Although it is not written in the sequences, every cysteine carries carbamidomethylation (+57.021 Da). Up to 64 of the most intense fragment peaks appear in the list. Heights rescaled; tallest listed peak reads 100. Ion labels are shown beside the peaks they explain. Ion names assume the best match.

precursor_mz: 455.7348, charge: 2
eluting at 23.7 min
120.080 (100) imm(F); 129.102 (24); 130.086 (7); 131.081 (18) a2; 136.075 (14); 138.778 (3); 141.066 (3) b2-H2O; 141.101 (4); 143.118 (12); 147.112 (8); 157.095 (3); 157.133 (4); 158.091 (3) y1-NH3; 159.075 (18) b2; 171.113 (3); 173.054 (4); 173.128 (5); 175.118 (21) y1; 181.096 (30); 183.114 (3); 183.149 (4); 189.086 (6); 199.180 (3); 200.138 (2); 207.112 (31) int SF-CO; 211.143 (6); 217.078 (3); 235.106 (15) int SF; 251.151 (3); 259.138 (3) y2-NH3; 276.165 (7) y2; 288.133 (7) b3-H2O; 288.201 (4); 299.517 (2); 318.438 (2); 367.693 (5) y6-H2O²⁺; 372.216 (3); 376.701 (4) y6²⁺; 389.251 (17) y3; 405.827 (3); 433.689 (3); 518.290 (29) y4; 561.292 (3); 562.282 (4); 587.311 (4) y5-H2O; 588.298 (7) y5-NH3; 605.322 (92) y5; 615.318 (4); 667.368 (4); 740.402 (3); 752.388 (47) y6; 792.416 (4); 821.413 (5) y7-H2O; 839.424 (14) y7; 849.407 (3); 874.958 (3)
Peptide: ASFSEITR (99%)
Calculated mass: 909.4556 Da
Share of listed intensity explained: 69%
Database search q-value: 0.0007
Protein: Histone deacetylase (hda-3, G5ECH0)
Organism: Caenorhabditis elegans
Order not fixed by the main ion series: none

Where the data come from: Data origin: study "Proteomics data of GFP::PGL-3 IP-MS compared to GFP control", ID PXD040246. organism=Caenorhabditis elegans. Conditions of this sample: material: embryos; treatment: heat stress (26 °C); extract: GFP-Trap immunoprecipitation. Protein digestion was performed with trypsin. Precursors were fragmented using HCD; instrument: Orbitrap Exploris 480.